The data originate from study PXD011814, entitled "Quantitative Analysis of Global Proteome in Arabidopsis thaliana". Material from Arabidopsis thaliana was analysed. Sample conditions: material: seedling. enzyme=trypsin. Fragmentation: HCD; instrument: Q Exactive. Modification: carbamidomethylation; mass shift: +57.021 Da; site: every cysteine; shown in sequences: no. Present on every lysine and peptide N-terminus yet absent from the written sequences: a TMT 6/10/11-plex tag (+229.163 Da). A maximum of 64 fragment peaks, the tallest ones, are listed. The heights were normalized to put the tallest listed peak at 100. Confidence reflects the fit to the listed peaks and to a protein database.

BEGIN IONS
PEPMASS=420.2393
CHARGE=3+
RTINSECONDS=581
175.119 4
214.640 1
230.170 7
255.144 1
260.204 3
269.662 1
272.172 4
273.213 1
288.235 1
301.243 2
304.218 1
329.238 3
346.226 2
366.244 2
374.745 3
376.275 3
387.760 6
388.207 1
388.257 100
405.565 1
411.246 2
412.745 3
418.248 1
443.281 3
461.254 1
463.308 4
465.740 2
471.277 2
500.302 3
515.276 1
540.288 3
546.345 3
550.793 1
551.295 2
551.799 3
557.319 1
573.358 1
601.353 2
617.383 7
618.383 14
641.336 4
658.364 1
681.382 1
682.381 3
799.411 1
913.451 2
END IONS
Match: VNGTTERPR
Assignment confidence: 0.99
Alternative assignments: none close
Calculated monoisotopic mass: 1257.6992 Da
Precursor mass error: -2.5 ppm
Bond coverage: 8 of 8
Neutral mass: 1257.696 Da
Assigned peaks:
230.170 → tag ion
641.336 → y5-NH3
272.172 → y2
175.119 → y1
500.302 → b3
329.238 → b1
540.288 → y4-NH3
443.281 → b2
465.740 → y8(2+)
301.243 → a1
411.246 → y3-NH3
913.451 → y8-NH3
601.353 → b4
255.144 → y2-NH3
214.640 → y3(2+)
799.411 → y7-NH3
658.364 → y5
573.358 → a4
557.319 → y4